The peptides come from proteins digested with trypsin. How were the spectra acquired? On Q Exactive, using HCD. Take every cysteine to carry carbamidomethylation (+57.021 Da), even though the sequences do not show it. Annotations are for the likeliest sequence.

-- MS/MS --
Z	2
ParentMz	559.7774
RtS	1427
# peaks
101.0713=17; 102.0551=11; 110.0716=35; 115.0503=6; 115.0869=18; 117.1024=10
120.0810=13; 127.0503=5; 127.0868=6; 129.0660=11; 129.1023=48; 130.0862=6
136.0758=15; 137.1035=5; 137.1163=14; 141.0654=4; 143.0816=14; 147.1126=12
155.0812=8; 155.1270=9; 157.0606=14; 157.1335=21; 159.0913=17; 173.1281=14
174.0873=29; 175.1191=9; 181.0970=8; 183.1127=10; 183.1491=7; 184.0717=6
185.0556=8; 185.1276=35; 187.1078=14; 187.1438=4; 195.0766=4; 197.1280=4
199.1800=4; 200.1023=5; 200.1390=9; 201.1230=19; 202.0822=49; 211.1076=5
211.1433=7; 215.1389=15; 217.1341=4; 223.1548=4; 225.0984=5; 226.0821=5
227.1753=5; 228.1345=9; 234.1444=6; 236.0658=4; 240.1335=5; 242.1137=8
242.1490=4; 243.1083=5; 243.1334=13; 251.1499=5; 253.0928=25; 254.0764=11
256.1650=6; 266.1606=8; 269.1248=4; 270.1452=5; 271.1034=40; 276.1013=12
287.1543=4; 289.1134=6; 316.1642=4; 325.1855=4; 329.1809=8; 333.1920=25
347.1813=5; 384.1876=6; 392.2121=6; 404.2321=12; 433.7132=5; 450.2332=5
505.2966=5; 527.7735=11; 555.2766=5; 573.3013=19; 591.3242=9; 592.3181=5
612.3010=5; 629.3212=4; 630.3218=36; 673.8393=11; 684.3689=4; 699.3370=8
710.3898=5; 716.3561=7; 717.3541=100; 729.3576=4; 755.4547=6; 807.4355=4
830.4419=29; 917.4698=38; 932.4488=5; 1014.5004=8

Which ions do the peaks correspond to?
ion	m/z
y1+	185.1276
y3+	329.1809
y5+	573.3013
y5++	287.1543
y6+	630.3218
y7+	717.3541
y8+	830.4419
y9+	917.4698
b2+	202.0822
b3+	289.1134
y9-H2O++	450.2332
b2-H2O+	184.0717
b2-NH3+	185.0556
b3-H2O+	271.1034
b4-H2O+	384.1876
a2+	174.0873
SGP internal	242.1137
immonium F	120.0810

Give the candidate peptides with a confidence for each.
NSSISGPFGSR(+10.01) (very strong, 99%)

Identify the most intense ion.
m/z 717.3541 is y7+: the last 7 residues (SGPFGSR), charge 1+.